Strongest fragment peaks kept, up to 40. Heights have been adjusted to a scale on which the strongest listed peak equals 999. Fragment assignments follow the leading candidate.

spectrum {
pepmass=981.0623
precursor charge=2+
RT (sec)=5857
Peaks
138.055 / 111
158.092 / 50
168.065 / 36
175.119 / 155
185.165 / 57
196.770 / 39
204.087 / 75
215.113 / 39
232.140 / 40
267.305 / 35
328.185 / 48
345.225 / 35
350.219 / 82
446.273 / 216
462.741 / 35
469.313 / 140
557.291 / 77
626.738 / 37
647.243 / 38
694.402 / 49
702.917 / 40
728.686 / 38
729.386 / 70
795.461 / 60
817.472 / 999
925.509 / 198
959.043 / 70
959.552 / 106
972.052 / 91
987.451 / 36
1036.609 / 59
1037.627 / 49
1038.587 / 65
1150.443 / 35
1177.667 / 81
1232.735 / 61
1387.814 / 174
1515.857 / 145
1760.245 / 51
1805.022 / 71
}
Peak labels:
175.12 → y1
232.14 → y2
345.23 → y3
446.27 → y4
729.39 → y7
925.51 → y9
1038.59 → y10
702.92 → y13²⁺
817.47 → y16²⁺
328.19 → b3
557.29 → b6
1036.61 → b10
1232.74 → b12
1515.86 → b15
158.09 → y1-NH3
215.11 → y2-NH3
1177.67 → y11-NH3
1387.81 → y13-NH3
694.40 → y13-NH3²⁺
185.17 → a2
972.05 → parent-H2O²⁺
Interpretation: VLDTGAPIRIPVGPETLGR
Confidence: 0.99
Calculated monoisotopic mass: 1960.1106 Da
Precursor mass error: -0.3 ppm
Explained intensity: 71%
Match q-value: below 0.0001
Order taken from the database: V1-D3, T4-A6, P7-R9, P11-V12, G13-E15

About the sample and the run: The material is from Dicentrarchus labrax. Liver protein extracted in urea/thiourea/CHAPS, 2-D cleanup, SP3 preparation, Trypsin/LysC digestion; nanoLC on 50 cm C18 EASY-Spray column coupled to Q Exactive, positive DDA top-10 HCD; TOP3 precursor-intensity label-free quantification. Digestion protease: trypsin. The instrument in this experiment was Q Exactive.